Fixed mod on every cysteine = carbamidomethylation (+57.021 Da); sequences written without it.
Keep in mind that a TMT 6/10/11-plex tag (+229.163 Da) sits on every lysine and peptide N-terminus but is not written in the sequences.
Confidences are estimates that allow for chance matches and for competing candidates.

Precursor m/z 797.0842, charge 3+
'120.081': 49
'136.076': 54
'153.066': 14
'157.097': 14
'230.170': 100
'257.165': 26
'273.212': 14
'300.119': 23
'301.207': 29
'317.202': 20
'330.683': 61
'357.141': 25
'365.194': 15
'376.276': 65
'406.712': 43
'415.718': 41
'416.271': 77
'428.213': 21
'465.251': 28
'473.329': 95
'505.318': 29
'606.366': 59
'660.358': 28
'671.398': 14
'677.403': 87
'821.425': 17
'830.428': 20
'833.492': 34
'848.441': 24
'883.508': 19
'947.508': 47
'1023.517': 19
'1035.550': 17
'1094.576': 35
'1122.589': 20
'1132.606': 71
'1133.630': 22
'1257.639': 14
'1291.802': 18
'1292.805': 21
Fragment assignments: whole tag = 230.170, y4 = 677.403, b2 = 416.271, y9 = 1132.606, y1 = 376.276, y3 = 606.366, imm. Y = 136.076, imm. F = 120.081, b7 = 947.508, b8 = 1094.576, y6 = 833.492, y2 = 505.318, b4 = 660.358, internal-PSDG = 357.141, b6 = 848.441, internal-PSD = 300.119, b1 = 317.202, b6-H2O = 830.428, b7-CH4SO = 883.508, y8 = 1035.550, b9 = 1257.639, internal-GV = 157.097
Sequences that fit: {"SVPM(ox)STVFYPSDGVATEK": "very high, 99%"}
PTMs: oxidation on M4
Molecular formula: C101[13C]8H171N21[15N]2O34S
Calculated mass: 2388.2289 Da
Error: +0.8 ppm
Explained intensity: 64%
Protein match: Transketolase (Tkt, P50137)
Position in protein: 439-456
Taxon: Rattus norvegicus
Neutral mass: 2388.231 Da
Residues the ladder does not order: P3-M4, S5-T6, S11-D12, G13-V14

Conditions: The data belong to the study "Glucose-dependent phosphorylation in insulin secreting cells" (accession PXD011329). The biological material was derived from Rattus norvegicus. Sample details: strain: INS-1E; material: cell lysate; medium: Krebs-Ringer bicarbonate HEPES buffer; multiplexed conditions: high glucose 16.7 mM and low glucose 2.5 mM at 5, 30 and 60 min. The proteins had been digested by trypsin. Source instrument: LTQ Orbitrap Elite.